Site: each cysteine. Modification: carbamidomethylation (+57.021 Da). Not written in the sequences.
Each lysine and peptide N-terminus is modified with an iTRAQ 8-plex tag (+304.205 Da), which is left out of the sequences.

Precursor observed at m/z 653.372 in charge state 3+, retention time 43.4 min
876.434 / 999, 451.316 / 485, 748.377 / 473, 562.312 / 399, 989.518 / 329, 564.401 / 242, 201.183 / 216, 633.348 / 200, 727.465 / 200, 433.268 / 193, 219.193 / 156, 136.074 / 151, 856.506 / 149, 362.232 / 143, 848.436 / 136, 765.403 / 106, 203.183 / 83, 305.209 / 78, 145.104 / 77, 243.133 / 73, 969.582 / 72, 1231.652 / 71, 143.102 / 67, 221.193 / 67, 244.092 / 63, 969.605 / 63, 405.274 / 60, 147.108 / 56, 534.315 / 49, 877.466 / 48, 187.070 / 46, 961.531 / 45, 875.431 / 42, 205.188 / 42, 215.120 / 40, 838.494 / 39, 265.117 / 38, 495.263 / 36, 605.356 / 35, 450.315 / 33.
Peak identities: 451.316 y1; 564.401 y2; 727.465 y3; 856.506 y4; 969.582 y5; 362.232 b1; 433.268 b2; 562.312 b3; 633.348 b4; 748.377 b5; 876.434 b6; 989.518 b7; 1231.652 b9; 838.494 y4-H2O; 405.274 a2; 534.315 a3; 605.356 a4; 848.436 a6; 187.070 int. AD; 243.133 int. IE; 244.092 int. DQ; 136.074 imm Y; 305.209 whole tag
Interpretation: GAEADQIIEYLK (confident, 99%)
Modifications: only the fixed ones
Intensity explained: 79%
Backbone bonds with an ion: 11 of 11
Protein match: Aminoacyl tRNA synthase complex-interacting multifunctional protein 1 (Aimp1, P31230)
Position in protein: 15-26
Observed mass: 1957.094 Da
Order not fixed by the main ion series: none

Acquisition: Species sampled: Mus musculus. An isogenic pair of normal and Ras-transformed NIH-3T3 mouse fibroblasts was used to test how three chemically different Hsp90 inhibitors (geldanamycin, PU-H71, pochoxime A) change the proteome, and whether transformed cells are more sensitive. Cells were treated at IC25 doses or with DMSO for 24 h, and the eight conditions were multiplexed with iTRAQ 8-plex in three biological experiments, each fractionated before LC-MS/MS. The digest was prepared with trypsin. Acquired on TripleTOF 5600.